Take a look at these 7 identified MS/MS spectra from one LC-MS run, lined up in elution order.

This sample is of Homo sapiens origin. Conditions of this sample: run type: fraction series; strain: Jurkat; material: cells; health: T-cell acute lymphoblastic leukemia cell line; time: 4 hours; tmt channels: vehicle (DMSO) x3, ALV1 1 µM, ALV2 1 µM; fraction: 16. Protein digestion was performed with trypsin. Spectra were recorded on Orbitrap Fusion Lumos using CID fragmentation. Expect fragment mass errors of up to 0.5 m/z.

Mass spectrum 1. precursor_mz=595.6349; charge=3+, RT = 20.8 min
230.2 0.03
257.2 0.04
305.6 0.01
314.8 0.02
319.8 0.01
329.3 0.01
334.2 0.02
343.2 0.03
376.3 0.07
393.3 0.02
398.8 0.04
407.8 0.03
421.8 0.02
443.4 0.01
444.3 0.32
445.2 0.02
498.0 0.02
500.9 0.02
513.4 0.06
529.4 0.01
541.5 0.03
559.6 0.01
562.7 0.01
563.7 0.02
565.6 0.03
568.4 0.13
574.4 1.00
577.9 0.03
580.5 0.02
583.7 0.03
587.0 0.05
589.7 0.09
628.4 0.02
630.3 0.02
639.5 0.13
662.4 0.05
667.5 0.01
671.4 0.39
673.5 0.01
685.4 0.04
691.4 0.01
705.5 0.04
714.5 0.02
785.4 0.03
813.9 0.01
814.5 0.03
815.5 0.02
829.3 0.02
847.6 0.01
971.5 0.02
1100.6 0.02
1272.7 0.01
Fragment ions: {"376.3": "y1", "257.2": "y2(2+)", "628.4": "y3", "685.4": "y4", "343.2": "y4(2+)", "814.5": "y5", "407.8": "y5(2+)", "574.4": "y8(2+)", "671.4": "y10(2+)", "329.3": "b1", "444.3": "b2", "541.5": "b3", "785.4": "b5", "393.3": "b5(2+)", "421.8": "b6(2+)", "971.5": "b7", "1100.6": "b8", "1272.7": "b10", "705.5": "b11(2+)", "662.4": "y10-H2O(2+)", "589.7": "precursor-H2O(3+)", "445.2": "b2 isotope", "815.5": "y5 isotope"}
Proposed peptide: [+229.1629]-VDPPM[+15.9949]GEEGN[+0.9840]HK[+229.1629]
Confidence: 99%
PTMs: a TMT 6/10/11-plex tag on the N-terminus, oxidation on M5, deamidation on N10 and a TMT 6/10/11-plex tag on K12 | Mass error: +0.7 ppm

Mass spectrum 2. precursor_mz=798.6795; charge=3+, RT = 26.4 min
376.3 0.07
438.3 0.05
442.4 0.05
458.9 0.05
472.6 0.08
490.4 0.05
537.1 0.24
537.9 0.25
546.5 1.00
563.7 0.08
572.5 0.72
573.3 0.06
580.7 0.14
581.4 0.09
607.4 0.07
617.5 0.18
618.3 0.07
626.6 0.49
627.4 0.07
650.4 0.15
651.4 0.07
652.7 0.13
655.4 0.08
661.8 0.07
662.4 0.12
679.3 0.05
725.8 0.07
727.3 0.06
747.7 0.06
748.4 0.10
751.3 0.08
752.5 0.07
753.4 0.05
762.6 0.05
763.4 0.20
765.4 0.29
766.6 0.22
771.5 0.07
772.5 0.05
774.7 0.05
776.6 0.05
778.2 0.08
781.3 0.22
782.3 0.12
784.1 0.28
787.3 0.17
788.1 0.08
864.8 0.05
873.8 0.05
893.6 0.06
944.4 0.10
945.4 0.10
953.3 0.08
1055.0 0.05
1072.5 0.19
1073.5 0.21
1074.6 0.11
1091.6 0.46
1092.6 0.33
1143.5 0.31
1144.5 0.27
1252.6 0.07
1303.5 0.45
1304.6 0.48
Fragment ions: {"376.3": "y1", "490.4": "y2", "650.4": "y3", "765.4": "y4", "893.6": "y5", "1091.6": "y7", "546.5": "y7(2+)", "626.6": "y8(2+)", "661.8": "y9(2+)", "725.8": "y10(2+)", "781.3": "b4", "944.4": "b5", "1072.5": "b6", "1143.5": "b7", "572.5": "b7(2+)", "1303.5": "b8", "751.3": "b10(2+)", "748.4": "y4-NH3", "1073.5": "y7-H2O", "617.5": "y8-H2O(2+)", "763.4": "b4-H2O", "652.7": "b8(2+) or y9-H2O(2+)", "651.4": "y3 isotope", "782.3": "b4 isotope", "1074.6": "y7-H2O isotope", "1092.6": "y7 isotope", "1144.5": "b7 isotope"}
Proposed peptide: [+229.1629]-EN[+0.9840]C[+57.0215]M[+15.9949]YQAC[+57.0215]PTQDC[+57.0215]NK[+229.1629]
Confidence: 95%
PTMs: a TMT 6/10/11-plex tag on the N-terminus, deamidation on N2, carbamidomethylation on C3, oxidation on M4, carbamidomethylation on C8, carbamidomethylation on C13 and a TMT 6/10/11-plex tag on K15 | Mass error: +0.2 ppm

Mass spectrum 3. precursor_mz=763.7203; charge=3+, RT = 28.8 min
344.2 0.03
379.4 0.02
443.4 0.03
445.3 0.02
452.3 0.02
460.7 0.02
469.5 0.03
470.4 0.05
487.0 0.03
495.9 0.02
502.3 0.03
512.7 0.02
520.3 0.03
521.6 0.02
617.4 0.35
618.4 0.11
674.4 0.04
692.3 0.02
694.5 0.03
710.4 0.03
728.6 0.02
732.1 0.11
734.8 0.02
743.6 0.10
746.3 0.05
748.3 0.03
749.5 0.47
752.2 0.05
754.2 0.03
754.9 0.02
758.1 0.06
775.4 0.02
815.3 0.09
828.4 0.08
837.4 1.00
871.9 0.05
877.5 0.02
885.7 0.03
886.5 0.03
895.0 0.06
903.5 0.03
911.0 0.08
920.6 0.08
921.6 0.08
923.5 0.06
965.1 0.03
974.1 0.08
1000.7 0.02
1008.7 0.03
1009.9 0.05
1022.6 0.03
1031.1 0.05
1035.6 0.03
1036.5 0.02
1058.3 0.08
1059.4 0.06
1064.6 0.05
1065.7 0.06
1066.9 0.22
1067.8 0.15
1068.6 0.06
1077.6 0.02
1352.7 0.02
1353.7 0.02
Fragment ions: {"470.4": "y4", "344.2": "b1", "445.3": "b2", "502.3": "b3", "617.4": "b4", "674.4": "b5", "775.4": "b6", "903.5": "b7", "1077.6": "b9", "1352.7": "b12", "1058.3": "b19(2+)", "710.4": "y6-NH3", "920.6": "y8-NH3", "828.4": "y16-NH3(2+) or y16-H2O(2+)", "618.4": "b4 isotope"}
Proposed peptide: [+229.1629]-NTGN[+0.9840]GTQSSMGSPLTRPTPR
Confidence: 98%
PTMs: a TMT 6/10/11-plex tag on the N-terminus and deamidation on N4 | Mass error: +0.4 ppm

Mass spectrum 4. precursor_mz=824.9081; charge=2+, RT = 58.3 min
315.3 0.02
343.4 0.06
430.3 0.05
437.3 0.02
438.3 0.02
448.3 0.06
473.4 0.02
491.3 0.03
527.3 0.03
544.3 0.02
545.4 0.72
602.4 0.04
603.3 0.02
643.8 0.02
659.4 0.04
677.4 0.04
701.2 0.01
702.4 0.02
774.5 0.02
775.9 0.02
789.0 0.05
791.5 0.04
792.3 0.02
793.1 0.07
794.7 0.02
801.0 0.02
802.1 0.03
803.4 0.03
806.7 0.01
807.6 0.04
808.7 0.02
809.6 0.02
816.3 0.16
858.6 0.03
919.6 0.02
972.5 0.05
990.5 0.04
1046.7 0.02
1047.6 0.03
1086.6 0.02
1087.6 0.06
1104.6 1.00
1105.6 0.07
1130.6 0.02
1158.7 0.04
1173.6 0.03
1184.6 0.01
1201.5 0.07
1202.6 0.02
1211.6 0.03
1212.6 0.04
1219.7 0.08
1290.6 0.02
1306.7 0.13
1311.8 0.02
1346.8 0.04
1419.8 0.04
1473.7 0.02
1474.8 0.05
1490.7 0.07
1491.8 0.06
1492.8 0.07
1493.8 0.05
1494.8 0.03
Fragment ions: {"491.3": "y4", "677.4": "y5", "791.5": "y6", "990.5": "y8", "1104.6": "y9", "1219.7": "y10", "1306.7": "y11", "343.4": "b1", "430.3": "b2", "545.4": "b3", "858.6": "b6", "972.5": "b7", "1158.7": "b8", "1346.8": "b10", "1474.8": "b11", "473.4": "y4-H2O", "1086.6": "y9-H2O", "1087.6": "y9-NH3", "527.3": "b3-H2O", "315.3": "a1", "816.3": "precursor-H2O(2+)", "1105.6": "y9 isotope"}
Proposed peptide: [+229.1629]-LSN[+0.9840]NAQNWGMQR
Confidence: 85%
Close rivals: [+229.1629]-LSNN[+0.9840]AQNWGMQR - 15%
The fragments leave the site open.
PTMs: a TMT 6/10/11-plex tag on the N-terminus and deamidation on N3 | Mass error: +1.6 ppm

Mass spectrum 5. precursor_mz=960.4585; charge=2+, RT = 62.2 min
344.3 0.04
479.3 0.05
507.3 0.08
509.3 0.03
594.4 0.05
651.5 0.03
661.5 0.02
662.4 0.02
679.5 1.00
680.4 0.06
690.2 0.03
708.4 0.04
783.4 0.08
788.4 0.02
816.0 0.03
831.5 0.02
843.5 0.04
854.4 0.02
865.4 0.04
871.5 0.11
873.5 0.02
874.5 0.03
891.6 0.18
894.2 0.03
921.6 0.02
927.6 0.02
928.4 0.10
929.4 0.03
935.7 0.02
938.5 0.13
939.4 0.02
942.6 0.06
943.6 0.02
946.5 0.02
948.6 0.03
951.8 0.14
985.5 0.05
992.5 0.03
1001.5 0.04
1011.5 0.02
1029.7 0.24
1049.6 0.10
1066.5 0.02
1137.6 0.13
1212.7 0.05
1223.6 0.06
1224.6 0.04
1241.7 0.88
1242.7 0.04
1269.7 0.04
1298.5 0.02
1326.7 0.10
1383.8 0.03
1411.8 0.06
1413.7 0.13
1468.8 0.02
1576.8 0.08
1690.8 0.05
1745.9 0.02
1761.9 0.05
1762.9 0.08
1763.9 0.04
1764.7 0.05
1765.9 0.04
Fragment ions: {"509.3": "y5", "679.5": "y7", "891.6": "y9", "992.5": "y10", "1049.6": "y11", "1212.7": "y12", "1269.7": "y13", "1326.7": "y14", "1413.7": "y15", "1576.8": "y16", "344.3": "b1", "507.3": "b2", "594.4": "b3", "651.5": "b4", "708.4": "b5", "871.5": "b6", "928.4": "b7", "1029.7": "b8", "1241.7": "b10", "1411.8": "b12", "1468.8": "b13", "1745.9": "b16", "661.5": "y7-H2O", "662.4": "y7-NH3", "873.5": "y9-H2O", "874.5": "y9-NH3", "1011.5": "b8-H2O", "1223.6": "b10-H2O", "479.3": "a2", "843.5": "a6", "1001.5": "a8", "1383.8": "a12", "951.8": "precursor-H2O(2+)", "929.4": "b7 isotope", "1242.7": "b10 isotope"}
Proposed peptide: [+229.1629]-NYSGGYGTPDGLGGYGR
Confidence: 99%
PTMs: a TMT 6/10/11-plex tag on the N-terminus | Mass error: +0.6 ppm

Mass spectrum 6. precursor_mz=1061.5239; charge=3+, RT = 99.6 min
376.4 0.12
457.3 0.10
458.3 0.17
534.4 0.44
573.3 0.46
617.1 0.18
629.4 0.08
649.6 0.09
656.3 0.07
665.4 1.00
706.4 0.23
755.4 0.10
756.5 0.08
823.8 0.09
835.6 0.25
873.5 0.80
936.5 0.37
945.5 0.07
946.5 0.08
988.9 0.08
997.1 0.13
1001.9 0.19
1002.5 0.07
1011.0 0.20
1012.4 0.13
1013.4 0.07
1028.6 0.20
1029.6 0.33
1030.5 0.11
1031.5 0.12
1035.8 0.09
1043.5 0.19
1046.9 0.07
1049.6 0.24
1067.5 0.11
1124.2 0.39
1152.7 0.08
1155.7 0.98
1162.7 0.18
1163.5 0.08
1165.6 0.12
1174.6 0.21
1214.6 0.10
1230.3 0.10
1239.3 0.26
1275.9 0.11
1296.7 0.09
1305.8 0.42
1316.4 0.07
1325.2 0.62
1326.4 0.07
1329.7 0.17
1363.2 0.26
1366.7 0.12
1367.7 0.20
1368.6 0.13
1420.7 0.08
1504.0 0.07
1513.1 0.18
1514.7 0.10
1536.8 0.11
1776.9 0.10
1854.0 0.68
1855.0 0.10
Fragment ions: {"376.4": "y1", "534.4": "y3", "649.6": "y4", "706.4": "y5", "835.6": "y6", "936.5": "y7", "1049.6": "y8", "1162.7": "y9", "1275.9": "y10", "1536.8": "y12", "1854.0": "y15", "1155.7": "y20(2+)", "1305.8": "y23(2+)", "1363.2": "y24(2+)", "1420.7": "y25(2+)", "458.3": "b2", "573.3": "b3", "873.5": "b6", "1214.6": "b10", "1329.7": "b11", "665.4": "b11(2+)", "823.8": "b14(2+)", "1011.0": "b17(2+)", "1067.5": "b18(2+)", "1124.2": "b19(2+)", "1174.6": "b20(2+)", "1239.3": "b21(2+)", "1325.2": "b23(2+)", "1031.5": "y8-H2O", "1296.7": "y23-H2O(2+)", "656.3": "b11-H2O(2+)", "945.5": "b16-H2O(2+)", "1165.6": "b20-H2O(2+)", "1230.3": "b21-H2O(2+)", "1316.4": "b23-H2O(2+)", "1163.5": "y9 isotope", "1855.0": "y15 isotope"}
Proposed peptide: [+229.1629]-LDDANDAGGRN[+0.9840]STEC[+57.0215]TLILTEGDSAK[+229.1629]
Confidence: 90%
PTMs: a TMT 6/10/11-plex tag on the N-terminus, deamidation on N11, carbamidomethylation on C15 and a TMT 6/10/11-plex tag on K26 | Mass error: +1.5 ppm

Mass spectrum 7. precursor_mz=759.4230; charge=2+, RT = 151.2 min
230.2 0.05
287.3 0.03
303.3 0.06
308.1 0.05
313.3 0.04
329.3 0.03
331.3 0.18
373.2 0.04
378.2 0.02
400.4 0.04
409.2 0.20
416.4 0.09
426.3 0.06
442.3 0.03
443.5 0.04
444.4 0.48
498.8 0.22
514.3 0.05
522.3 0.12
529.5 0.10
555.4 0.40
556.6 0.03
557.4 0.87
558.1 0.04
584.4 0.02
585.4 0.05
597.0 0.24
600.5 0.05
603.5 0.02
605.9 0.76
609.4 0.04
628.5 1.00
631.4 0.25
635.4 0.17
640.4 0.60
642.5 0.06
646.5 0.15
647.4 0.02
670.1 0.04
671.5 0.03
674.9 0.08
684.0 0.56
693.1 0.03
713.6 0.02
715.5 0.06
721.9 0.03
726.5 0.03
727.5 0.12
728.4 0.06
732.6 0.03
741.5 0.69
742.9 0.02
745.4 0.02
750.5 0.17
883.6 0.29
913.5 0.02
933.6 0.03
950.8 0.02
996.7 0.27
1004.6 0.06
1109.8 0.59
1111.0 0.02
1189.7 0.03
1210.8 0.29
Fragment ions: {"308.1": "y3", "409.2": "y4", "522.3": "y5", "635.4": "y6", "933.6": "y9", "1004.6": "y10", "1189.7": "y12", "329.3": "b1", "514.3": "b3", "585.4": "b4", "642.5": "b5", "883.6": "b7", "996.7": "b8", "1109.8": "b9", "1210.8": "b10", "745.4": "y7-H2O", "557.4": "a4", "727.5": "a6", "750.5": "precursor-H2O(2+)", "1111.0": "b9 isotope"}
Proposed peptide: [+229.1629]-VGQAGLQLLTSSD
Confidence: 99%
PTMs: a TMT 6/10/11-plex tag on the N-terminus | Mass error: +1.0 ppm